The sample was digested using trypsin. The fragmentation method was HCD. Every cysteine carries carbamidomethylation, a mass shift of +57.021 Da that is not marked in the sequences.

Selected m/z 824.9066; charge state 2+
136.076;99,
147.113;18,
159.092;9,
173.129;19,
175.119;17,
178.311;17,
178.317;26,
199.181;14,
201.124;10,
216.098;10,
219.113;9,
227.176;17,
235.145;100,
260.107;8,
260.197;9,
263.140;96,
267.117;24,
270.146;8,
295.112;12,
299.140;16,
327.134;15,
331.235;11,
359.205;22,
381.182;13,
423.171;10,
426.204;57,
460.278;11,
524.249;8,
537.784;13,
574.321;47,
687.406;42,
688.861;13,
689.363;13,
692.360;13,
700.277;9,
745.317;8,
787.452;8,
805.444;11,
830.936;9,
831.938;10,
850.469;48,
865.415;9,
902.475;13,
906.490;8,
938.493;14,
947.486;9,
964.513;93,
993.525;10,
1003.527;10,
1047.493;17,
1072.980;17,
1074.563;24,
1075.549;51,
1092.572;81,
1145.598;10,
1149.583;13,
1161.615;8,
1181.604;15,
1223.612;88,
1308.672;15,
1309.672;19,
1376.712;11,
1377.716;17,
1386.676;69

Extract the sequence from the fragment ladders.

Given a precursor m/z of 824.9066 and a charge of 2+, the neutral mass equals 1647.799 Da.

For the y series, read from the C-terminus and start from water plus a proton (19.018):
y1 147.113: +128.095 = K
y2 260.197: +113.084 = L/I
y3 331.235: +71.038 = A
y4 460.278: +129.043 = E
y5 574.321: +114.043 = N
y6 687.406: +113.085 = L/I
y7 850.469: +163.063 = Y
y8 964.513: +114.044 = N
y9 1092.572: +128.059 = Q
y10 1223.612: +131.040 = M
y11 1386.676: +163.064 = Y
From the last y ion up to MH+: 262.13 = tentatively V + Y, order unknown

Beginning at a proton (1.007), read the b ions from the N-terminus:
b2 263.140: +262.133 = tentatively V + Y, order unknown
b3 426.204: +163.064 = Y

Reading, N- to C-terminus: <gap 262.133>YMQNYLNEALK (unresolved stretches are given as masses). I and L are not distinguished.

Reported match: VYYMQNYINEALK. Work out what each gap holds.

VY accounts for the 262.133 gap (calc. 262.132).
Total: 1647.797 Da calculated, 1647.799 Da from the precursor.

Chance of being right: 0.99
Fragment assignments: 136.076: imm Y; 147.113: y1; 235.145: a2; 260.107: internal-MQ; 260.197: y2; 263.140: b2; 267.117: internal-YM-CO; 295.112: internal-YM; 299.140: internal-YY-CO; 327.134: internal-YY; 331.235: y3; 423.171: internal-YMQ; 426.204: b3; 460.278: y4; 537.784: y9-H2O(2+); 574.321: y5; 687.406: y6; 850.469: y7; 947.486: y8-NH3; 964.513: y8; 1074.563: y9-H2O; 1075.549: y9-NH3; 1092.572: y9; 1223.612: y10; 1386.676: y11